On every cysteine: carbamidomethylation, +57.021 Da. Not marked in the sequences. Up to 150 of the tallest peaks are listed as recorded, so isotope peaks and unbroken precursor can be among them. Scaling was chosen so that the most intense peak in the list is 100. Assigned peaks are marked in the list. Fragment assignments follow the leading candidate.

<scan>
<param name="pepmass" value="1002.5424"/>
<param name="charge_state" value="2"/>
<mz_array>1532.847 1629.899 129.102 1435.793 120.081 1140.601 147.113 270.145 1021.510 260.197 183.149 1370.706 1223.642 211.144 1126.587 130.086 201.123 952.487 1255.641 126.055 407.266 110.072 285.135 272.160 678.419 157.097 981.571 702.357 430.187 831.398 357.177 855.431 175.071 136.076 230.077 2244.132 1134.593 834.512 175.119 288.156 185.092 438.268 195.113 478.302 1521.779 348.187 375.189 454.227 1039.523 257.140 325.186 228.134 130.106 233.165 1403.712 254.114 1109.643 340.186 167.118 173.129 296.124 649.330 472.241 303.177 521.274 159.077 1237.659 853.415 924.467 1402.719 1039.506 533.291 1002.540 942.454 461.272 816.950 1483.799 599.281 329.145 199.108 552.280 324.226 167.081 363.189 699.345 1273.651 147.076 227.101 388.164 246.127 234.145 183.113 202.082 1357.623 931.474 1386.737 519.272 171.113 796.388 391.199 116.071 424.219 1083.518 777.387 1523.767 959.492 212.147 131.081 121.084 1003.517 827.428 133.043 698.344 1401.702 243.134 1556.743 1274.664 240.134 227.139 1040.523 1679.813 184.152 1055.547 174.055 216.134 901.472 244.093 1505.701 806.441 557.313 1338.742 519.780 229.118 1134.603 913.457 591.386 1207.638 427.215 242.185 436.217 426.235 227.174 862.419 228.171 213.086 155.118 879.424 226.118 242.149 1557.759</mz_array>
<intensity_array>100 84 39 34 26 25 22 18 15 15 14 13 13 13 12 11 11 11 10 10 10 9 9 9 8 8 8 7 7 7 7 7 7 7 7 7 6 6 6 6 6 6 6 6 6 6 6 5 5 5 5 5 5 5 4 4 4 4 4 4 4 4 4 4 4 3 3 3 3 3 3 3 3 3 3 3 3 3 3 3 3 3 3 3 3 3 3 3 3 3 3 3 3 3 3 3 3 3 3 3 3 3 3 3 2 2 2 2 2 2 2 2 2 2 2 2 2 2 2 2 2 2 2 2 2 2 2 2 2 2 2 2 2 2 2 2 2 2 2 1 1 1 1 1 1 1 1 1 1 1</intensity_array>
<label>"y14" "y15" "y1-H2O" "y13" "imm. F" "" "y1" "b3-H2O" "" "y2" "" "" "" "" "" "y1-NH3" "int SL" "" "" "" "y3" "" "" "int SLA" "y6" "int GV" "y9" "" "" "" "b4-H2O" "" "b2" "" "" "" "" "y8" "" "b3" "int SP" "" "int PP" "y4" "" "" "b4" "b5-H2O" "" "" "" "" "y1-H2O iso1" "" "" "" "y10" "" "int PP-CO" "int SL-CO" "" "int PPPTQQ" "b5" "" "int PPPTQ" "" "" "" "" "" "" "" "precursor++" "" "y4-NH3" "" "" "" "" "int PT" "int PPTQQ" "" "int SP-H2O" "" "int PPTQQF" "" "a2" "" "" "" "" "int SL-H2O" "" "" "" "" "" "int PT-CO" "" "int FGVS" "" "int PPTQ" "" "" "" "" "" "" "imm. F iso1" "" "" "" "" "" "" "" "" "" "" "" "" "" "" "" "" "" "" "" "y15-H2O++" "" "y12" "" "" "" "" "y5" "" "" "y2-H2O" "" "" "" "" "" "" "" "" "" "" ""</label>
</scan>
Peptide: SSLSPPPTQQFGVSLAFIK
Confidence in the match: 0.99
Runners-up: none found
Formula: C93H146N22O27
Matched intensity: 55%
Bonds covered: 15 of 18
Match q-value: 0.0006

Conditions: The study covers Spodoptera frugiperda and Trichoplusia ni. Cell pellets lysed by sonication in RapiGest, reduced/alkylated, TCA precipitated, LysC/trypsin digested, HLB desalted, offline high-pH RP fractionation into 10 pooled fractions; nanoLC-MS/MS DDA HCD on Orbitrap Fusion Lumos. Experimental condition: strain: Sf21; material: cells; extract: tryptic peptides, high pH reversed-phase prefractionated; method: MaxQuant Andromeda peak list, HCD FTMS. Proteolytic enzyme: trypsin. The peak lists were processed by MaxQuant, which moves fragments of known charge to their 1+ m/z.